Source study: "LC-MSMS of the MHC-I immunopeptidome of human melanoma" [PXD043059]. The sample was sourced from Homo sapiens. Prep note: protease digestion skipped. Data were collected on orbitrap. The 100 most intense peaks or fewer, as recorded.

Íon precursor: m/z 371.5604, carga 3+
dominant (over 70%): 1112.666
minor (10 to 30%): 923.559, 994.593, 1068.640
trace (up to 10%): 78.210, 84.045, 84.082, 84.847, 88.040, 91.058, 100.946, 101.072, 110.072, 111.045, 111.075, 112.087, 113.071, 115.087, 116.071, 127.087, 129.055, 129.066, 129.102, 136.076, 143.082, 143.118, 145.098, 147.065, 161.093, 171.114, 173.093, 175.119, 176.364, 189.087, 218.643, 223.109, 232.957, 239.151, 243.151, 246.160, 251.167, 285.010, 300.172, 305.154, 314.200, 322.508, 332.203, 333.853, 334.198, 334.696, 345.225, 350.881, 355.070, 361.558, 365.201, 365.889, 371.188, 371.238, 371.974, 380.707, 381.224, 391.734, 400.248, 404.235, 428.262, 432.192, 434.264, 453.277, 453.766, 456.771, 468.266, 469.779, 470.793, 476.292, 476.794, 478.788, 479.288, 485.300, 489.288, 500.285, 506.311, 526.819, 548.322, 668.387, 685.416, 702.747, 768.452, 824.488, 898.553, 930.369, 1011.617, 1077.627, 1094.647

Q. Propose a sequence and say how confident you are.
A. {"TAVRPSRVAR": "confident"}

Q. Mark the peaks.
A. 112.087 [imm R-NH3], 145.098 [a2], 173.093 [b2], 175.119 [y1], 246.160 [y2], 251.167 [y4^2+], 314.200 [y8^3+], 334.696 [y6-NH3^2+], 345.225 [y3], 365.889 [p-NH3^3+], 428.262 [b4], 434.264 [b8^2+], 469.779 [b9^2+], 470.793 [y8^2+], 506.311 [y9^2+], 668.387 [y6-NH3], 685.416 [y6], 768.452 [b7], 824.488 [y7-NH3], 923.559 [y8-NH3], 994.593 [y9-NH3], 1011.617 [y9], 1112.666 [p]